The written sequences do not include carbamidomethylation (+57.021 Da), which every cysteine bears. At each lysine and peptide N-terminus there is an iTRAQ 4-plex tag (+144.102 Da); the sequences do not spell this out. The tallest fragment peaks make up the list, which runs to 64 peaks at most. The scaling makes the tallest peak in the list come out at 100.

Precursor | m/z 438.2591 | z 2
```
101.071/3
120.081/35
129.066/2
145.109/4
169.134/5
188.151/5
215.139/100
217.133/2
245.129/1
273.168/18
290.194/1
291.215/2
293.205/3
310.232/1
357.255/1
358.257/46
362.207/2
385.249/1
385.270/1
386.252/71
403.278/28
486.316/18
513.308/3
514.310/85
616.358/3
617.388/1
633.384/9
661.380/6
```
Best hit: AGLQFPV
Confidence in the match: 0.80
Other candidates: something unlisted [0.20]
Observed mass: 874.504 Da
Fragment ions: imm. Q = 101.071; imm. F = 120.081; intact tag = 145.109; a1 = 188.151; y2 = 215.139; int(FP-CO) = 217.133; int(FP) = 245.129; b2 = 273.168; a3 = 358.257; y3 = 362.207; b3 = 386.252; a4 = 486.316; b4 = 514.310; a5 = 633.384; b5 = 661.380

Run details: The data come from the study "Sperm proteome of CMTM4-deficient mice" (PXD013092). The origin of the sample is Mus musculus. Recorded for this sample: material: sperm; itraq mix: Cmtm4 knockout and wild type. Proteolysis: trypsin. MS/MS acquired on Q Exactive.